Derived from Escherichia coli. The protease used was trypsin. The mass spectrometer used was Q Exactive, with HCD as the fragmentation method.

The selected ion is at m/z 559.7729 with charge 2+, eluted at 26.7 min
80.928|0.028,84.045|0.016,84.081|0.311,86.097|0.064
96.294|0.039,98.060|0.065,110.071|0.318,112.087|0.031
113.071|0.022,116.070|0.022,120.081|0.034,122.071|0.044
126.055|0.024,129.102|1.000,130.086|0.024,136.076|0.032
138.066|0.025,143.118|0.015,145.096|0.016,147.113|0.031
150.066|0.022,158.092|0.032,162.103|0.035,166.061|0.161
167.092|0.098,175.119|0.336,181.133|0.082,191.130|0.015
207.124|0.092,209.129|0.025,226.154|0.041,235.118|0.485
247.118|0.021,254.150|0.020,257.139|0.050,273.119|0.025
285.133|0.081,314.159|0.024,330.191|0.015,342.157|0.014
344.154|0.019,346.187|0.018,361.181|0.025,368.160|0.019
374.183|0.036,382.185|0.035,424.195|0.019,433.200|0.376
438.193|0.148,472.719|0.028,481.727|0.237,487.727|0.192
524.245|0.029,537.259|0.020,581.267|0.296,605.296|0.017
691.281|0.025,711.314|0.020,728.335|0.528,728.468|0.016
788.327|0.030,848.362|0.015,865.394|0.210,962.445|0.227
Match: [Carbamidomethyl]-VPHFGYADR
ID confidence: 0.85
Close rivals: other 0.15
Precursor error: +0.7 ppm
Intensity explained: 73%
Bonds covered: 7 of 8
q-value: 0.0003
Protein's organism: Escherichia coli
Precursor neutral mass: 1117.531 Da
Residues whose order the peaks leave open: A7-D8
Labelled peaks:
  110.071 immonium H
  112.087 immonium R-NH3
  120.081 immonium F
  129.102 a1+
  136.076 immonium Y
  158.092 y1-NH3+
  175.119 y1+
  207.124 internal PH-CO
  226.154 a2+
  235.118 internal PH
  254.150 b2+
  257.139 internal HF-CO
  273.119 y2-NH3+
  285.133 internal HF
  342.157 internal HFG
  344.154 y3-NH3+
  361.181 y3+
  368.160 internal FGY
  382.185 internal PHF
  424.195 y7-H2O++
  433.200 y7++
  472.719 b8++
  481.727 y8++
  524.245 y4+
  581.267 y5+
  711.314 y6-NH3+
  728.335 y6+
  848.362 y7-NH3+
  865.394 y7+
  962.445 y8+